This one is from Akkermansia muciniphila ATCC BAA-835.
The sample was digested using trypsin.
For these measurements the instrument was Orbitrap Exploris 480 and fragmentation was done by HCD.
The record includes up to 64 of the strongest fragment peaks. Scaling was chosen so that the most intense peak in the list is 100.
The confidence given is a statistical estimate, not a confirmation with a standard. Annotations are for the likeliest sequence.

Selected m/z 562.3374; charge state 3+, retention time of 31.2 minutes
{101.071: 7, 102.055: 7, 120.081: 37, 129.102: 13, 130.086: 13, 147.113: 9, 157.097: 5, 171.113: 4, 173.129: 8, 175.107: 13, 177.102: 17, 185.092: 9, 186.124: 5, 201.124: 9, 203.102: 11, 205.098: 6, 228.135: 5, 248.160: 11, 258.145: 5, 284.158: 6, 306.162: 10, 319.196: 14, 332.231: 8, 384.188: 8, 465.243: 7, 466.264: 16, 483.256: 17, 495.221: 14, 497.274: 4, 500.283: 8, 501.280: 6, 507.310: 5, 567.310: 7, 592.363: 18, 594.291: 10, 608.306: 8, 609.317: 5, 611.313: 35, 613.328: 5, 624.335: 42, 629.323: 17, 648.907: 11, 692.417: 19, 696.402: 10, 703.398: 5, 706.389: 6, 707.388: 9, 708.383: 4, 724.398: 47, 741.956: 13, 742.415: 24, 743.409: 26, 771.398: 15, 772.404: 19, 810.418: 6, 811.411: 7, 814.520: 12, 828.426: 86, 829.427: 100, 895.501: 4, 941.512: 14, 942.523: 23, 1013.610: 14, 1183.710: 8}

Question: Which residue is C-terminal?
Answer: Lysine (K)

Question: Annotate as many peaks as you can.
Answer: 692.417 -> y14 2+ | 592.363 -> y12 2+ | 1013.610 -> y10 | 175.107 -> a2 | 130.086 -> y1-NH3 | 741.956 -> y15 2+ | 129.102 -> y1-H2O | 814.520 -> y8 | 648.907 -> y13 2+ | 203.102 -> b2 | 147.113 -> y1 | 185.092 -> b2-H2O | 332.231 -> y3 | 1183.710 -> y12 | 101.071 -> immonium Q | 284.158 -> b3-H2O | 507.310 -> y10 2+

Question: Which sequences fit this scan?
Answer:
1) TTVSIGLAQGLQAIGKK (0.99)
Probably mixed in: ESGKVQIIGFGTFATK/3 at m/z 561.64, with 248.160 -> y2 | 319.196 -> y3 | 466.264 -> y4 | 624.335 -> y6 | 629.323 -> b6 | 742.415 -> b7 | 828.426 -> y8 | 941.512 -> y9